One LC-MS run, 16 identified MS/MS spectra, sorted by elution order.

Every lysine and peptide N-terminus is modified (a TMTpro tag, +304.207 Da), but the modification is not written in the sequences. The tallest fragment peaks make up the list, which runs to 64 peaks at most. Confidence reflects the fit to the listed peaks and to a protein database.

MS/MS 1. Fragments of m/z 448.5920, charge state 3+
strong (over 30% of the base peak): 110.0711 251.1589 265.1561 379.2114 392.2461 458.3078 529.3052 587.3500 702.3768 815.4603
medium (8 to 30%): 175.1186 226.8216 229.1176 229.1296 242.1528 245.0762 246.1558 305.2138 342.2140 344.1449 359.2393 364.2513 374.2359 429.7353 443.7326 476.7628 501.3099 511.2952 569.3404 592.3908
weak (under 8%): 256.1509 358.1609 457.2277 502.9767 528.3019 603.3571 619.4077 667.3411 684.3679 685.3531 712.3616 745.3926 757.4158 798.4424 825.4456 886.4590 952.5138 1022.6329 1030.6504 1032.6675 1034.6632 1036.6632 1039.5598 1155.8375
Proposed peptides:
1. SHLDEVIAR (confidence 99%)
Cleavages seen: 8 of 8
Ions assigned:
m/z 175.12: y1
m/z 246.16: y2
m/z 359.24: y3
m/z 458.31: y4
m/z 587.35: y5
m/z 702.38: y6
m/z 815.46: y7
m/z 952.51: y8
m/z 476.76: y8(2+)
m/z 392.25: b1
m/z 529.31: b2
m/z 265.16: b2(2+)
m/z 757.42: b4
m/z 379.21: b4(2+)
m/z 886.46: b5
m/z 443.73: b5(2+)
m/z 229.13: y2-NH3
m/z 342.21: y3-NH3
m/z 569.34: y5-H2O
m/z 684.37: y6-H2O
m/z 685.35: y6-NH3
m/z 798.44: y7-NH3
m/z 511.30: b2-H2O
m/z 256.15: b2-H2O(2+)
m/z 364.25: a1
m/z 501.31: a2
m/z 229.12: internal LD
m/z 245.08: internal DE
m/z 344.14: internal DEV
m/z 358.16: internal LDE
m/z 457.23: internal LDEV
m/z 110.07: H immonium
m/z 305.21: intact tag

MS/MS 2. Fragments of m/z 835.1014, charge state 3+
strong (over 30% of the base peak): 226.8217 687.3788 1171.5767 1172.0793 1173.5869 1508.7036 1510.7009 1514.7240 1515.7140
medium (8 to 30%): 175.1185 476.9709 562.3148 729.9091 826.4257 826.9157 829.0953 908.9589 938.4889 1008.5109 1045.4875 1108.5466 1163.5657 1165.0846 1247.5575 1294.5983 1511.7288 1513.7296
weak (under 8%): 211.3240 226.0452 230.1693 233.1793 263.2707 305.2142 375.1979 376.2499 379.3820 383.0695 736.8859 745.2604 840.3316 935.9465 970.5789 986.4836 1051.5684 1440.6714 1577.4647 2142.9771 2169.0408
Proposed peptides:
1. NLYKESDENDAQIAER (confidence 90%)
Cleavages seen: 7 of 15
Ions assigned:
m/z 175.12: y1
m/z 375.20: y3
m/z 687.38: y6
m/z 1045.49: y9
m/z 1247.56: y11
m/z 986.48: y14(2+)
m/z 729.91: b7(2+)
m/z 908.96: b10(2+)
m/z 1008.51: b12(2+)
m/z 1165.08: b15(2+)
m/z 829.10: parent-H2O(3+)
m/z 305.21: intact tag

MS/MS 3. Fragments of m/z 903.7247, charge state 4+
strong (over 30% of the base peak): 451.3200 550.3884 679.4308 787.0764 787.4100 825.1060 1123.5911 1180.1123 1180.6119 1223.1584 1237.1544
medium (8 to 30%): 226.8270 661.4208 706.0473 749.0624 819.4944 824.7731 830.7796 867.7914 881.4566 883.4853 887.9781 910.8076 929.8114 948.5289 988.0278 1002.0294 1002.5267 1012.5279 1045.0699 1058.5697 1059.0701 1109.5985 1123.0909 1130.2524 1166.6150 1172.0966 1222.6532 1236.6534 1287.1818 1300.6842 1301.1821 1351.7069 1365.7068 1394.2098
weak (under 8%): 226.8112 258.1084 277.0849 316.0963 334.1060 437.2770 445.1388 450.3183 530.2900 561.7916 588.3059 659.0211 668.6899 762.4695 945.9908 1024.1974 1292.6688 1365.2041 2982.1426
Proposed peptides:
1. RAVIESENSAERDQLLENLQEGM(ox)EVK (confidence 90%)
Cleavages seen: 12 of 25
Ions assigned:
m/z 451.32: y1
m/z 550.39: y2
m/z 679.43: y3
m/z 883.49: y5
m/z 1012.53: y6
m/z 437.28: b5(2+)
m/z 881.46: b13(2+)
m/z 1002.03: b15(2+)
m/z 1058.57: b16(2+)
m/z 706.05: b16(3+)
m/z 1123.09: b17(2+)
m/z 749.06: b17(3+)
m/z 1180.11: b18(2+)
m/z 787.08: b18(3+)
m/z 1236.65: b19(2+)
m/z 824.77: b19(3+)
m/z 1300.68: b20(2+)
m/z 1365.20: b21(2+)
m/z 661.42: y3-H2O
m/z 762.47: y4-CH4SO
m/z 819.49: y5-CH4SO
m/z 948.53: y6-CH4SO
m/z 561.79: y7-H2O(2+)
m/z 316.10: internal EGM(ox)-H2O
m/z 334.11: internal EGM(ox)
m/z 787.41: b18(3+)+i
m/z 825.11: b19(3+)+i
m/z 1002.53: b15(2+)+i
m/z 1059.07: b16(2+)+i
m/z 1123.59: b17(2+)+i
m/z 1180.61: b18(2+)+i
m/z 1237.15: b19(2+)+i
m/z 1301.18: b20(2+)+i
m/z 1365.71: b21(2+)+i

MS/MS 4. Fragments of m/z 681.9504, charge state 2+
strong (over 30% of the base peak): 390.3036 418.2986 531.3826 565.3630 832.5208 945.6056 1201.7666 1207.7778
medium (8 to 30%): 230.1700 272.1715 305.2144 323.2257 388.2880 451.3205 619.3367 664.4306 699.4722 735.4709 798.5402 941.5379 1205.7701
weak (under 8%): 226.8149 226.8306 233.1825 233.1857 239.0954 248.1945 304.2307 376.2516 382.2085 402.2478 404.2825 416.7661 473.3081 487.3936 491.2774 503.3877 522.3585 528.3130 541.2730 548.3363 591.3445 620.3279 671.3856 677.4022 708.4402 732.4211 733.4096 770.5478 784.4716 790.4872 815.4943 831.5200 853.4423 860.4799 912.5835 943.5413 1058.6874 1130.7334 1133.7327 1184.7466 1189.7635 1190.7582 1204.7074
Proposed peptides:
1. ILPAVNK (confidence 99%)
Cleavages seen: 6 of 6
Ions assigned:
m/z 451.32: y1
m/z 565.36: y2
m/z 664.43: y3
m/z 735.47: y4
m/z 832.52: y5
m/z 416.77: y5(2+)
m/z 945.61: y6
m/z 473.31: y6(2+)
m/z 418.30: b1
m/z 531.38: b2
m/z 699.47: b4
m/z 798.54: b5
m/z 912.58: b6
m/z 548.34: y2-NH3
m/z 815.49: y5-NH3
m/z 390.30: a1
m/z 503.39: a2
m/z 770.55: a5
m/z 382.21: internal PAVN
m/z 305.21: intact tag

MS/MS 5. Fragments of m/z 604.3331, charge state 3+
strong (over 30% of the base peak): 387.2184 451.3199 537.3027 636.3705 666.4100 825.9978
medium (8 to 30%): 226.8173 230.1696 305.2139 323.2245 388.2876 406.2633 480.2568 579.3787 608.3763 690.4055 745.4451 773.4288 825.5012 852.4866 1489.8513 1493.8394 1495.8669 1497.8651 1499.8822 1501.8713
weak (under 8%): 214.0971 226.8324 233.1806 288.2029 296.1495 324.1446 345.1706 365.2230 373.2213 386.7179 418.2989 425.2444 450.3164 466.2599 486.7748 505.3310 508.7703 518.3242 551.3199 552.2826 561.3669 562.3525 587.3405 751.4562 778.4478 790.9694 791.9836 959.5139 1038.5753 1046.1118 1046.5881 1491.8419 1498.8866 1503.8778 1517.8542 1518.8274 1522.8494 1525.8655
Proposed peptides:
1. TMVHWWSQK (confidence 99%)
Cleavages seen: 8 of 8
Ions assigned:
m/z 451.32: y1
m/z 579.38: y2
m/z 666.41: y3
m/z 852.49: y4
m/z 1038.58: y5
m/z 406.26: b1
m/z 537.30: b2
m/z 636.37: b3
m/z 773.43: b4
m/z 387.22: b4(2+)
m/z 959.51: b5
m/z 480.26: b5(2+)
m/z 561.37: y2-H2O
m/z 562.35: y2-NH3
m/z 608.38: a3
m/z 296.15: internal HW-CO
m/z 324.14: internal HW
m/z 305.21: intact tag

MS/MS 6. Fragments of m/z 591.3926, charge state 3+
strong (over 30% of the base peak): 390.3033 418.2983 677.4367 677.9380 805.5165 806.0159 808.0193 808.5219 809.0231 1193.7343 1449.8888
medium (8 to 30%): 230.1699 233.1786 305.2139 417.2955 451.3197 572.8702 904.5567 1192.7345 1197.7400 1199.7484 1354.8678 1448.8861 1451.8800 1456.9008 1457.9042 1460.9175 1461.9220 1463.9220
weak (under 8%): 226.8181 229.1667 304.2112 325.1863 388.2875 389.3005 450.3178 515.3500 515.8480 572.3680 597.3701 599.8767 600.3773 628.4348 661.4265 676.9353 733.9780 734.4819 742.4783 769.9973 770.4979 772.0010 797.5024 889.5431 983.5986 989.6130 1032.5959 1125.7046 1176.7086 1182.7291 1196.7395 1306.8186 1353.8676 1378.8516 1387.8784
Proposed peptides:
1. LPLNFKK (confidence 99%)
Cleavages seen: 6 of 6
Ions assigned:
m/z 451.32: y1
m/z 515.85: y3(2+)
m/z 572.87: y4(2+)
m/z 1354.87: y6
m/z 677.94: y6(2+)
m/z 418.30: b1
m/z 515.35: b2
m/z 628.43: b3
m/z 742.48: b4
m/z 889.54: b5
m/z 661.43: b6(2+)
m/z 390.30: a1
m/z 325.19: internal PLN
m/z 904.56: internal PLNFK
m/z 305.21: intact tag

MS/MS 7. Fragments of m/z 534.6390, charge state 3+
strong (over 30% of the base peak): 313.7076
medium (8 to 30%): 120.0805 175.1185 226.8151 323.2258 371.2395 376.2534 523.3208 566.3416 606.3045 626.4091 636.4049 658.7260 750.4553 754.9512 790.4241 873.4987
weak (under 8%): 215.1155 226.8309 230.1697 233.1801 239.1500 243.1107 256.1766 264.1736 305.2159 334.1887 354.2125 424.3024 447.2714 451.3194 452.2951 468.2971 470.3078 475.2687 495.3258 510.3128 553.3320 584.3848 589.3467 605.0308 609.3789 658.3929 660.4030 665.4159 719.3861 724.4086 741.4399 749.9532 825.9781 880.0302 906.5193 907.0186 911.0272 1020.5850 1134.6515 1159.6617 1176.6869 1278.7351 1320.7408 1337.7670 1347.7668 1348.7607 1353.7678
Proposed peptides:
1. DDALAFVDK (confidence 90%)
Cleavages seen: 6 of 8
Ions assigned:
m/z 451.32: y1
m/z 566.34: y2
m/z 665.42: y3
m/z 606.30: b3
m/z 719.39: b4
m/z 790.42: b5
m/z 120.08: F immonium
m/z 305.22: intact tag

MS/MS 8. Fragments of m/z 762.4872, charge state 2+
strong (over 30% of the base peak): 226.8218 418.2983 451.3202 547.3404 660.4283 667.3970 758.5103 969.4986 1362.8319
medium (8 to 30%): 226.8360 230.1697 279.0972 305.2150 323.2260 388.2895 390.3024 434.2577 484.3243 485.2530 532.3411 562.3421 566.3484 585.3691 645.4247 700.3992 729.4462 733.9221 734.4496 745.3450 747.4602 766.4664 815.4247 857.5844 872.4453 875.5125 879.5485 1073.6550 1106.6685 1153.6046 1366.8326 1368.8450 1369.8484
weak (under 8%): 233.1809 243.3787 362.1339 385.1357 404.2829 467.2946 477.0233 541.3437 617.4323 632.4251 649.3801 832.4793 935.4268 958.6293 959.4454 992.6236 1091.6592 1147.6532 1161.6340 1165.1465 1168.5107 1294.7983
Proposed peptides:
1. LNLLVTDK (confidence 99%)
Cleavages seen: 7 of 7
Ions assigned:
m/z 451.32: y1
m/z 566.35: y2
m/z 667.40: y3
m/z 766.47: y4
m/z 879.55: y5
m/z 992.62: y6
m/z 1106.67: y7
m/z 418.30: b1
m/z 532.34: b2
m/z 645.42: b3
m/z 758.51: b4
m/z 857.58: b5
m/z 958.63: b6
m/z 1073.66: b7
m/z 649.38: y3-H2O
m/z 390.30: a1
m/z 617.43: a3
m/z 305.22: intact tag

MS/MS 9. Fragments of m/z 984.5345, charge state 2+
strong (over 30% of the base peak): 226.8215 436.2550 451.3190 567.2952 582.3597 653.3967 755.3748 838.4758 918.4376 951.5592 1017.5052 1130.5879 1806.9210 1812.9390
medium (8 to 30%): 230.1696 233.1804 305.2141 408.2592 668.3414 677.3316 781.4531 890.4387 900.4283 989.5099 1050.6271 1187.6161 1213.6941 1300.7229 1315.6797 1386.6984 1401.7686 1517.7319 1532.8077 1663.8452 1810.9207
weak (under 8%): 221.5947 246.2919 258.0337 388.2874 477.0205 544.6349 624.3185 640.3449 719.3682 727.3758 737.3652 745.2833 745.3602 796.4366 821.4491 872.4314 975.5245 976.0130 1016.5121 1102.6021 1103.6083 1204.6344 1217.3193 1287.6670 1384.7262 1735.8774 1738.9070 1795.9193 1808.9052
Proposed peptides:
1. MMTSYVIGQAMK (confidence 99%)
Cleavages seen: 11 of 11
Ions assigned:
m/z 451.32: y1
m/z 582.36: y2
m/z 653.40: y3
m/z 781.45: y4
m/z 838.48: y5
m/z 951.56: y6
m/z 1050.63: y7
m/z 1213.69: y8
m/z 1300.72: y9
m/z 1401.77: y10
m/z 1532.81: y11
m/z 436.26: b1
m/z 567.30: b2
m/z 668.34: b3
m/z 755.37: b4
m/z 918.44: b5
m/z 1017.51: b6
m/z 1130.59: b7
m/z 1187.62: b8
m/z 1315.68: b9
m/z 1386.70: b10
m/z 1517.73: b11
m/z 821.45: y5-NH3
m/z 737.37: b4-H2O
m/z 900.43: b5-H2O
m/z 408.26: a1
m/z 640.34: a3
m/z 727.38: a4
m/z 890.44: a5
m/z 989.51: a6
m/z 1287.67: a9
m/z 975.52: parent-H2O(2+)
m/z 976.01: parent-NH3(2+)
m/z 305.21: intact tag

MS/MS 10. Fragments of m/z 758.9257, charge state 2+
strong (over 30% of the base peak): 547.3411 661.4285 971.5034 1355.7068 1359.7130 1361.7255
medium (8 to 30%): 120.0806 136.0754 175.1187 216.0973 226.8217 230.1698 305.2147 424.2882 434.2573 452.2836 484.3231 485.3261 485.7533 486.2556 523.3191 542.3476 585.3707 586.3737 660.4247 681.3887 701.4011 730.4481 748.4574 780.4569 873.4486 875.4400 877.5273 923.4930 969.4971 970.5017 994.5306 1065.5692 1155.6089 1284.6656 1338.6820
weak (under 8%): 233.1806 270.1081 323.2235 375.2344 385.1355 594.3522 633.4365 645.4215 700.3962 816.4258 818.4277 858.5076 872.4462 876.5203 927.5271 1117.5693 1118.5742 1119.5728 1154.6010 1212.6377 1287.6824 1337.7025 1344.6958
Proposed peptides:
1. FAASVFTNLSR (confidence 99%)
Cleavages seen: 8 of 10
Ions assigned:
m/z 175.12: y1
m/z 375.23: y3
m/z 923.49: y8
m/z 994.53: y9
m/z 1065.57: y10
m/z 452.28: b1
m/z 523.32: b2
m/z 594.35: b3
m/z 681.39: b4
m/z 780.46: b5
m/z 927.53: b6
m/z 424.29: a1
m/z 120.08: F immonium
m/z 305.21: intact tag

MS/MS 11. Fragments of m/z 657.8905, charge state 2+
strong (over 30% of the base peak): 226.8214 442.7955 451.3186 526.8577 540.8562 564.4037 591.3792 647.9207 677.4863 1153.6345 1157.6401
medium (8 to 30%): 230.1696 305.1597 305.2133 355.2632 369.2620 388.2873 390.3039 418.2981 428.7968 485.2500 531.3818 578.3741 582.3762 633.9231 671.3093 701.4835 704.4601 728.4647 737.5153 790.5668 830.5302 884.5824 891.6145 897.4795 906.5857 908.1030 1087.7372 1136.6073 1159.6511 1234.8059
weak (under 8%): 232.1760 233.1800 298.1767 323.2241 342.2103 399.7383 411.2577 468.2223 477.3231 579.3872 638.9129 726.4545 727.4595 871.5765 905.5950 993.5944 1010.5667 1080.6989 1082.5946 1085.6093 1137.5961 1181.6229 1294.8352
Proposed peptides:
1. ILLGEYFR (confidence 90%)
Cleavages seen: 6 of 7
Ions assigned:
m/z 485.25: y3
m/z 671.31: y5
m/z 897.48: y7
m/z 418.30: b1
m/z 531.38: b2
m/z 701.48: b4
m/z 830.53: b5
m/z 993.59: b6
m/z 305.16: y2-NH3
m/z 468.22: y3-NH3
m/z 390.30: a1
m/z 305.21: intact tag
Probable second peptide in the scan: KFPVTILLK [z=3] - y1 451.32, y2 564.40, y3 677.49, y4 790.57, b2 884.58, y5 891.61, b4 1080.70, y7 1087.74, y8 1234.81, b6 1294.84

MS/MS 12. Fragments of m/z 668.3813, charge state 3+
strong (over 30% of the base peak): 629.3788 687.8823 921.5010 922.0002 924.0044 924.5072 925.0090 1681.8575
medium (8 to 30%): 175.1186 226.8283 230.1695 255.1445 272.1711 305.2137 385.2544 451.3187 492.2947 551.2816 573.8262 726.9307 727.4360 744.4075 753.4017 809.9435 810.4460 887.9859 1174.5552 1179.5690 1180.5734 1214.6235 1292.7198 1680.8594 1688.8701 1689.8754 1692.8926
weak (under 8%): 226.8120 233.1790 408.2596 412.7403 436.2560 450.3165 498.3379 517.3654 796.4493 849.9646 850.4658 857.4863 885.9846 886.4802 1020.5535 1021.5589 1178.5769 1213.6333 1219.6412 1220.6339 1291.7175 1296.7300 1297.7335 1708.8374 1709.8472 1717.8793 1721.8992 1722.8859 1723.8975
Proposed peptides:
1. MDKYIDMLIPR (confidence 99%)
Cleavages seen: 10 of 10
Ions assigned:
m/z 175.12: y1
m/z 272.17: y2
m/z 385.25: y3
m/z 498.34: y4
m/z 629.38: y5
m/z 744.41: y6
m/z 857.49: y7
m/z 1020.55: y8
m/z 726.93: y9(2+)
m/z 436.26: b1
m/z 551.28: b2
m/z 492.29: b3(2+)
m/z 573.83: b4(2+)
m/z 687.88: b6(2+)
m/z 753.40: b7(2+)
m/z 809.94: b8(2+)
m/z 255.14: y2-NH3
m/z 408.26: a1
m/z 305.21: intact tag
m/z 727.44: y9(2+)+i
m/z 1021.56: y8+i

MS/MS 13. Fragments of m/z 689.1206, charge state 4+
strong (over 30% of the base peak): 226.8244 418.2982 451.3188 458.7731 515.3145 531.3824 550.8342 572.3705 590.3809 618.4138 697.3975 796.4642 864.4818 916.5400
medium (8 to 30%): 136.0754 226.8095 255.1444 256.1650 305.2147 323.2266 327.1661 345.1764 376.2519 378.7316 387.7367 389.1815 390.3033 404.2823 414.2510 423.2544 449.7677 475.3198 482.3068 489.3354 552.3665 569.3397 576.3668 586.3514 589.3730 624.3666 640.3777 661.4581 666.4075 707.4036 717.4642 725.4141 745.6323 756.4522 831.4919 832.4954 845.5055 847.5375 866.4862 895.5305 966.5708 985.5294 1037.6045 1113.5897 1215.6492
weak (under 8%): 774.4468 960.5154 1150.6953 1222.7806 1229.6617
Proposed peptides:
1. VYGTPYQWGPNLLMYNTK (confidence 90%)
Cleavages seen: 9 of 17
Ions assigned:
m/z 451.32: y1
m/z 552.37: y2
m/z 666.41: y3
m/z 960.52: y5
m/z 404.28: b1
m/z 624.37: b3
m/z 725.41: b4
m/z 985.53: b6
m/z 1113.59: b7
m/z 707.40: b4-H2O
m/z 136.08: Y immonium
m/z 305.21: intact tag
Probable second peptide in the scan: ALTPSAALAAVVGASPLPR [z=3] - y4 482.31, b2 489.34, y5 569.34, b3 590.38, y6 640.38, y7 697.40, y8 796.46, b6 845.51, y9 895.53, b7 916.54, y10 966.57, y11 1037.60, y12 1150.70

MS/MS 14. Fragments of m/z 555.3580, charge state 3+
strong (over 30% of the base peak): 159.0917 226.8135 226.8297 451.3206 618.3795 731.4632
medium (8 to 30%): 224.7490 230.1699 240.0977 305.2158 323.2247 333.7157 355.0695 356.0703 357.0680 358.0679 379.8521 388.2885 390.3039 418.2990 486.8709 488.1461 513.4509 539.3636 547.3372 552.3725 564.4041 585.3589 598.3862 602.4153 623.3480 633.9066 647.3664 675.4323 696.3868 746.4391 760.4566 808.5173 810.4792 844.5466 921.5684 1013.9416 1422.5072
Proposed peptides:
1. IEALIQQLK (confidence 99%)
Cleavages seen: 7 of 8
Ions assigned:
m/z 451.32: y1
m/z 564.40: y2
m/z 418.30: b1
m/z 547.34: b2
m/z 618.38: b3
m/z 731.46: b4
m/z 844.55: b5
m/z 675.43: y3-NH3
m/z 390.30: a1
m/z 305.22: intact tag

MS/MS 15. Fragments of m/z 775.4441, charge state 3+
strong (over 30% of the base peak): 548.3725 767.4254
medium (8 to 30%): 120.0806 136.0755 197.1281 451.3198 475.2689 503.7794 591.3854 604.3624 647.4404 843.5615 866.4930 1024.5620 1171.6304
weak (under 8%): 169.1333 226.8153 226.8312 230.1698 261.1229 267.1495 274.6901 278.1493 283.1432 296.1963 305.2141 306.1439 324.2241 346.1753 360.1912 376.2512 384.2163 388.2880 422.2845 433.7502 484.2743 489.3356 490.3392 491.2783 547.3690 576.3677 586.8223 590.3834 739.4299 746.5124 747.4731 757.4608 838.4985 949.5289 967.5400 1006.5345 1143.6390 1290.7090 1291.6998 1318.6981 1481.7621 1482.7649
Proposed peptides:
1. EGIYVTGFFYPVVPK (confidence 99%)
Cleavages seen: 13 of 14
Ions assigned:
m/z 451.32: y1
m/z 548.37: y2
m/z 274.69: y2(2+)
m/z 647.44: y3
m/z 324.22: y3(2+)
m/z 746.51: y4
m/z 843.56: y5
m/z 422.28: y5(2+)
m/z 491.28: b2
m/z 604.36: b3
m/z 767.43: b4
m/z 866.49: b5
m/z 967.54: b6
m/z 1024.56: b7
m/z 1171.63: b8
m/z 1318.70: b9
m/z 1481.76: b10
m/z 949.53: b6-H2O
m/z 576.37: a3
m/z 739.43: a4
m/z 838.50: a5
m/z 1143.64: a8
m/z 1290.71: a9
m/z 169.13: internal PV-CO
m/z 197.13: internal PV
m/z 261.12: internal YP
m/z 296.20: internal PVV
m/z 306.14: internal TGF
m/z 360.19: internal YPV
m/z 120.08: F immonium
m/z 136.08: Y immonium
m/z 305.21: intact tag
m/z 1482.76: b10+i

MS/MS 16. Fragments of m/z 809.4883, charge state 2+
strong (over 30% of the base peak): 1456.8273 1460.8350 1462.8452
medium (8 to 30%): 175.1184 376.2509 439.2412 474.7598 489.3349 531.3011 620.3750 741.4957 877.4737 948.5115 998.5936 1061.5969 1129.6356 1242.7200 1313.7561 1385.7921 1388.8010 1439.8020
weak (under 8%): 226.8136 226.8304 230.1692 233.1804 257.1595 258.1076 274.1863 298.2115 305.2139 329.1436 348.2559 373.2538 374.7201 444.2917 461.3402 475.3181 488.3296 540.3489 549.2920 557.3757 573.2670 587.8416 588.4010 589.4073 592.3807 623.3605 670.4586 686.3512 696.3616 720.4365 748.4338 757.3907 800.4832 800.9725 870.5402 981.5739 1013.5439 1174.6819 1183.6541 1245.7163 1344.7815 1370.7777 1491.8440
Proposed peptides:
1. ALMQEALLAVVR (confidence 99%)
Cleavages seen: 11 of 11
Ions assigned:
m/z 175.12: y1
m/z 274.19: y2
m/z 373.25: y3
m/z 444.29: y4
m/z 557.38: y5
m/z 670.46: y6
m/z 741.50: y7
m/z 870.54: y8
m/z 998.59: y9
m/z 1129.64: y10
m/z 1242.72: y11
m/z 376.25: b1
m/z 489.33: b2
m/z 620.38: b3
m/z 748.43: b4
m/z 877.47: b5
m/z 948.51: b6
m/z 1061.60: b7
m/z 1174.68: b8
m/z 1245.72: b9
m/z 1344.78: b10
m/z 257.16: y2-NH3
m/z 540.35: y5-NH3
m/z 981.57: y9-NH3
m/z 348.26: a1
m/z 461.34: a2
m/z 592.38: a3
m/z 720.44: a4
m/z 800.48: parent-H2O(2+)
m/z 800.97: parent-NH3(2+)
m/z 298.21: internal ALL
m/z 329.14: internal QEA
m/z 305.21: intact tag

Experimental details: The proteins underwent trypsin digestion. Instrument used: Orbitrap Fusion Lumos.